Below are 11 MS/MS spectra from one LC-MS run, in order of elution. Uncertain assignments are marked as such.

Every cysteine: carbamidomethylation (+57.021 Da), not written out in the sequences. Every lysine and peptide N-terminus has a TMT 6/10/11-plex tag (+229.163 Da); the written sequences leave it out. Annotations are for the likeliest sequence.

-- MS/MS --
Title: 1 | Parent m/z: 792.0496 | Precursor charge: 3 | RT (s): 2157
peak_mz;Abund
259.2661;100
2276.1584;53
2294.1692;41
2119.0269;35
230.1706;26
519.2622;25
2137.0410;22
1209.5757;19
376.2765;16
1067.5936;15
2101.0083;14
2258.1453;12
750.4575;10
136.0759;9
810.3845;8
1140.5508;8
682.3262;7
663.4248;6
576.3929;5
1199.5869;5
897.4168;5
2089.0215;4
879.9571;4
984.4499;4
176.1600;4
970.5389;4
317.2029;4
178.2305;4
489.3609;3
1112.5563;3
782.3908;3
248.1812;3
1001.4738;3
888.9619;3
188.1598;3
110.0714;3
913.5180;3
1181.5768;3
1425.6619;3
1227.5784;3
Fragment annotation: 376.2765 y1 +K; 489.3609 y2 +I; 576.3929 y3 +S; 663.4248 y4 +S; 750.4575 y5 +S; 913.5180 y6 +Y; 970.5389 y7 +G; 1067.5936 y8 +P; 317.2029 b1 +S; 519.2622 b3 +SD; 682.3262 b4 +Y; 810.3845 b5 +Q; 897.4168 b6 +S; 984.4499 b7 +S; 1140.5508 b8 +R; 1209.5757 b9-H3PO4; 782.3908 a5; 1112.5563 a8; 136.0759 Imm-Y; 230.1706 intact tag
Possible identities:
  SSDYQSSRS(+79.97)PGYSSSIK, near certain, 99%
Molecular formula: C92[13C]8H159N24[15N]2O38P | Error: +0.6 ppm | Bonds covered: 15 of 16 | Protein: Spore coat protein B (cotB, P07789) | Species: Bacillus subtilis | Residues the ladder does not order: S2-D3

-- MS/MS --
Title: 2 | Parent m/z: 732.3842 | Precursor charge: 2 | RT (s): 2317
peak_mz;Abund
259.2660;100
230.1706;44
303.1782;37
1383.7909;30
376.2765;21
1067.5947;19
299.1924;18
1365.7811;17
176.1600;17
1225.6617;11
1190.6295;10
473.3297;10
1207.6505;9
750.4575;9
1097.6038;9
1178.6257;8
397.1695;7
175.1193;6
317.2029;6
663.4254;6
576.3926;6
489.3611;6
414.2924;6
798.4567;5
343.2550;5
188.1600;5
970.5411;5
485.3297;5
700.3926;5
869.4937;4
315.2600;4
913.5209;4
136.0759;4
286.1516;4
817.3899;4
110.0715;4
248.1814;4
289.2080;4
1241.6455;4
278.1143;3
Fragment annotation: 376.2765 y1 +K; 489.3611 y2 +I; 576.3926 y3 +S; 663.4254 y4 +S; 750.4575 y5 +S; 913.5209 y6 +Y; 970.5411 y7 +G; 1067.5947 y8 +P; 397.1695 b1 +S(+79.97); 136.0759 Imm-Y; 230.1706 intact tag
Possible identities:
  S(+79.97)PGYSSSIK, near certain, 99%
Molecular formula: C56[13C]8H105N12[15N]2O22P | Error: +4.4 ppm | Bonds covered: 8 of 8 | Protein: Spore coat protein B (cotB, P07789) | Species: Bacillus subtilis | Residues the ladder does not order: none

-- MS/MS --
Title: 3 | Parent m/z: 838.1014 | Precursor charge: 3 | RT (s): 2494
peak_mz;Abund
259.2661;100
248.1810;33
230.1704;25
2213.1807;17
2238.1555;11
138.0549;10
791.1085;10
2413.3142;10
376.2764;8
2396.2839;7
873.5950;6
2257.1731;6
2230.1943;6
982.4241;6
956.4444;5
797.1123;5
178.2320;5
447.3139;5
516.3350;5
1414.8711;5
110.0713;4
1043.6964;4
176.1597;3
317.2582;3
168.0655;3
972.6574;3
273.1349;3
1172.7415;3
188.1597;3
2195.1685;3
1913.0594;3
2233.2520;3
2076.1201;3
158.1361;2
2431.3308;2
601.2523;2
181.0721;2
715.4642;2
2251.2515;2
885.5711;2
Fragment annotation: none
Possible identities: no reliable match

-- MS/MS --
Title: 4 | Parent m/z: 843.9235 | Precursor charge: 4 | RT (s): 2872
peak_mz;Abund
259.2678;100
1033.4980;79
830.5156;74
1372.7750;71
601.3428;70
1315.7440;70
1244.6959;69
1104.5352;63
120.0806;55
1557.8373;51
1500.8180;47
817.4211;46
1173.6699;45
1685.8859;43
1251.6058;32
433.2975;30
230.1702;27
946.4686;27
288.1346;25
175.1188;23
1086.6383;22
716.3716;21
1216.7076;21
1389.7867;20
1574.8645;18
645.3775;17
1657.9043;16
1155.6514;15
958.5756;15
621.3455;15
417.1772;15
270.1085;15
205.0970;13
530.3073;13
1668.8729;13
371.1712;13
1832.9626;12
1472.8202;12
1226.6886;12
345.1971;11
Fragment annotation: none
Possible identities: not identified

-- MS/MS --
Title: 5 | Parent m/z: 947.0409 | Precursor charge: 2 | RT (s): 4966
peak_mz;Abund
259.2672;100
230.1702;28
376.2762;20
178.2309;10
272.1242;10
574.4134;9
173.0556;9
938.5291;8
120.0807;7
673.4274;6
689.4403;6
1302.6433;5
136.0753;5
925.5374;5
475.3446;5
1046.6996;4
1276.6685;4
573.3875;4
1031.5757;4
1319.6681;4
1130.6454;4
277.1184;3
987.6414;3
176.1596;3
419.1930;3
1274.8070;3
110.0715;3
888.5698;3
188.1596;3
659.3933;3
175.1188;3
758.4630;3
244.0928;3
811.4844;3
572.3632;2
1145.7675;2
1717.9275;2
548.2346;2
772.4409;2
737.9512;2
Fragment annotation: none
Possible identities: not identified

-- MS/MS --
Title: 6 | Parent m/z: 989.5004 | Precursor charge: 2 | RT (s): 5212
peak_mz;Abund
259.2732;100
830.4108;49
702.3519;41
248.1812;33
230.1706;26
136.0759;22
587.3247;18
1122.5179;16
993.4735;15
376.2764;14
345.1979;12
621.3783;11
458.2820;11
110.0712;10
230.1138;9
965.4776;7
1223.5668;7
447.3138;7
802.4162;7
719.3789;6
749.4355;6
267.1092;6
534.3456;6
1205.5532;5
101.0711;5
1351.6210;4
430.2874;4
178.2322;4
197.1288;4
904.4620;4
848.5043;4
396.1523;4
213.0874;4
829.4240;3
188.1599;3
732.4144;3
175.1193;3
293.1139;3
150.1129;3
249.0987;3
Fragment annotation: none
Possible identities: unknown

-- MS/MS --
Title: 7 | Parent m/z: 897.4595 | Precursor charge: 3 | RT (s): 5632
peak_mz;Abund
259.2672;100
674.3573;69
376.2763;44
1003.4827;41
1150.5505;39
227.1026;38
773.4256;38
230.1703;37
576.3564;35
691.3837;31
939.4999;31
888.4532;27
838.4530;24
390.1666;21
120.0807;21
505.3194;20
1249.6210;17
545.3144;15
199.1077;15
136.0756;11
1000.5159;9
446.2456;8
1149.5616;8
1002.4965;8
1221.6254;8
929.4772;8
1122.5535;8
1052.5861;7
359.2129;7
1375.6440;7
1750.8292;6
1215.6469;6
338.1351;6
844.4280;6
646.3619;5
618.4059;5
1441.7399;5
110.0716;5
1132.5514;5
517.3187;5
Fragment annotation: none
Possible identities: not identified

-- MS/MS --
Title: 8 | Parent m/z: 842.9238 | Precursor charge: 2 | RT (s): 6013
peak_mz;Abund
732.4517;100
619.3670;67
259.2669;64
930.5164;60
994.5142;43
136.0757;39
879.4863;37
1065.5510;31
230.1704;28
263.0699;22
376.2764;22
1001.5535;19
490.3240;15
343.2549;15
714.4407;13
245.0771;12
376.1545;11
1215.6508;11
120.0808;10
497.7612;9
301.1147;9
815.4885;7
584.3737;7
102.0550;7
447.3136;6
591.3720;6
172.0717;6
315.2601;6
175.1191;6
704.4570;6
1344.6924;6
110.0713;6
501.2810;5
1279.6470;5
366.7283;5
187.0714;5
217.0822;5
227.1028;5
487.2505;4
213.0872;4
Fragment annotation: none
Possible identities: unassigned

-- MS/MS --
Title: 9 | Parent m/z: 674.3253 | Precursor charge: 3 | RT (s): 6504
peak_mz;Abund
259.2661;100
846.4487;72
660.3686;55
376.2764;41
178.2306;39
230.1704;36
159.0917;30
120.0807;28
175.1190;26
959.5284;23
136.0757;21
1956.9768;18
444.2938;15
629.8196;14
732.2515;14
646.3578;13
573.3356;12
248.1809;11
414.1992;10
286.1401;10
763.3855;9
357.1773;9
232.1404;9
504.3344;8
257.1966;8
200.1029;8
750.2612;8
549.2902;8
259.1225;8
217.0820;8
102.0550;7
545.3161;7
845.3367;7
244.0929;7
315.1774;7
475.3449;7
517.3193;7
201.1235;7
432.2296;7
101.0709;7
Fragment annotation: none
Possible identities: no confident match

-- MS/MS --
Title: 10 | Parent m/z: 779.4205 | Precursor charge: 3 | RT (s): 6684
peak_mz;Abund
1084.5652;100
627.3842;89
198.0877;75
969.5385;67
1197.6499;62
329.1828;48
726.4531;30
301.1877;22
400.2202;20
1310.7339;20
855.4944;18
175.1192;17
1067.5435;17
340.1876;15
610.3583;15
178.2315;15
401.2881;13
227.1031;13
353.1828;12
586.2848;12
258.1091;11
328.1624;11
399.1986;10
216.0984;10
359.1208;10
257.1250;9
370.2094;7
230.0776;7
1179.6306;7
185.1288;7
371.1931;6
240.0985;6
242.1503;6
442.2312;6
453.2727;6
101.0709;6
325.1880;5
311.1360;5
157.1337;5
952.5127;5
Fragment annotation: none
Possible identities: not identified

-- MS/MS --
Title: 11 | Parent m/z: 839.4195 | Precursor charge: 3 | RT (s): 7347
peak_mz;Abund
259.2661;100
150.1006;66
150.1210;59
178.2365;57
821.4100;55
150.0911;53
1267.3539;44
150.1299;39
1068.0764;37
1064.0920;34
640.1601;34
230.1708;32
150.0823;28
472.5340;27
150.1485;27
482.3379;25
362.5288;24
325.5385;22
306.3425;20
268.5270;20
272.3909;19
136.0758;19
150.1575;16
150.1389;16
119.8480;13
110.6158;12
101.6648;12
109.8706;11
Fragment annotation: none
Possible identities: unassigned

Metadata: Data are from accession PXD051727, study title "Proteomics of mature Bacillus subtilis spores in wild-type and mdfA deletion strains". Species: Bacillus subtilis PY79. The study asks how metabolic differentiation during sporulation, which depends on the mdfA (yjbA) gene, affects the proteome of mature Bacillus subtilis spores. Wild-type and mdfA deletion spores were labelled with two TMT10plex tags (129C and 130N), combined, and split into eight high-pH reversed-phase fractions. Conditions of this sample: strain: PY79; material: mature spores; extract: high pH reversed-phase peptide fraction; fraction: 2. Digestion of the proteins employed trypsin. Analysis was carried out on Orbitrap Fusion.